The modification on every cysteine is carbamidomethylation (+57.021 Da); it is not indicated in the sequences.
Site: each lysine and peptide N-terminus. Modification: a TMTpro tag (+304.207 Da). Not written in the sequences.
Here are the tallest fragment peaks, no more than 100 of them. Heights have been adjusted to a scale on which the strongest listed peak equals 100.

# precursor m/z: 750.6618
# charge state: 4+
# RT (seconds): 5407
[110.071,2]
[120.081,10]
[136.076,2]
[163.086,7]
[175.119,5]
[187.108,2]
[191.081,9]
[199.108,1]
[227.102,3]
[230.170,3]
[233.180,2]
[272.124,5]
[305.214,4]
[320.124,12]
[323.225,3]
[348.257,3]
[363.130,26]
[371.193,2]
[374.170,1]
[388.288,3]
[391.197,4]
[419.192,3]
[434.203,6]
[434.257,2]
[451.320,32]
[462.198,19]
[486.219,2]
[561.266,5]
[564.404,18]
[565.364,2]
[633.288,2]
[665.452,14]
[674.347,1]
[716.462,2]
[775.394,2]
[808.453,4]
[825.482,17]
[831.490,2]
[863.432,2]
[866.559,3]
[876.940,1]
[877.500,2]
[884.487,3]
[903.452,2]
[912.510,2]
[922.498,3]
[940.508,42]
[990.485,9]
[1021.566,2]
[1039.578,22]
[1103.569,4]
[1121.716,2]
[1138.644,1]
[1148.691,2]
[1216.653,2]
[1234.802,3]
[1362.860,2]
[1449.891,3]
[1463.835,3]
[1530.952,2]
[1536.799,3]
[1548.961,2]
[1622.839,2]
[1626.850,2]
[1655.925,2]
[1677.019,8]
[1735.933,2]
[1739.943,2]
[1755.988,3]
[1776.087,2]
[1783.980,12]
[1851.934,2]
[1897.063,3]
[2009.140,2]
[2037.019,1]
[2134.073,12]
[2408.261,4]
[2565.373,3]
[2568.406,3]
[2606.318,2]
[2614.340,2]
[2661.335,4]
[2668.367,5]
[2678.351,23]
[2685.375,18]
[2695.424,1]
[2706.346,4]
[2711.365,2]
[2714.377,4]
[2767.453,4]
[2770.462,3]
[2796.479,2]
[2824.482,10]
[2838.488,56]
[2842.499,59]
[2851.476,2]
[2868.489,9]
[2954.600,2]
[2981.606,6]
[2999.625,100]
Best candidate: no reliable match

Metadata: Taxonomy: Rattus norvegicus. Conditions of this sample: material: hippocampus; time: aged (70 weeks old at start); tmt mix: ethanol gavage and water gavage rats; fraction: 17. The digest was prepared with trypsin. Run on Q Exactive HF.